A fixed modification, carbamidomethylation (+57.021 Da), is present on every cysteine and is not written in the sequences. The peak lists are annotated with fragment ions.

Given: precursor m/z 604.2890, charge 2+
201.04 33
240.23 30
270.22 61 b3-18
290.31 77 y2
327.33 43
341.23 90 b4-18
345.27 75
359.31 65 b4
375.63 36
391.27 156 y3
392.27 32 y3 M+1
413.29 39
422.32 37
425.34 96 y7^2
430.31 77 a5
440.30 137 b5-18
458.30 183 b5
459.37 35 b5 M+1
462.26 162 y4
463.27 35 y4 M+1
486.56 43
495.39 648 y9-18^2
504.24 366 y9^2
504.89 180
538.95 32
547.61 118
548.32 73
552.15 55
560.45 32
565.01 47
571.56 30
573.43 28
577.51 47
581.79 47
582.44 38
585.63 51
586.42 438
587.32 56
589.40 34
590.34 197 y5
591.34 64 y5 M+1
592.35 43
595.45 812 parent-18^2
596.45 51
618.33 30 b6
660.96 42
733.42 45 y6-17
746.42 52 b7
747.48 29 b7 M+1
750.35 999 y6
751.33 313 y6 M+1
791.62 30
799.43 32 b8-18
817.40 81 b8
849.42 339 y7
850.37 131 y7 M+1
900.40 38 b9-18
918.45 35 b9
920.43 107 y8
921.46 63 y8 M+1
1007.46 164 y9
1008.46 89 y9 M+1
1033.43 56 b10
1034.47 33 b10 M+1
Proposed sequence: LSSAVCQATDR (firm)
Chemical formula: C47H82N16O19S; Theoretical neutral mass: 1206.5663 Da; Explained intensity: 77%; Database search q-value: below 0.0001

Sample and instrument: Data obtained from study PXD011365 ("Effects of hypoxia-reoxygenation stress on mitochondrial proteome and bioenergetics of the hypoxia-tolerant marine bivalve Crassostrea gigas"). This one is from Magallana gigas. Sample conditions: material: gill mitochondria; extract: phosphoprotein-enriched mitochondrial proteins. Digestion: trypsin. MS2 resolution: low (0.5 m/z tolerance).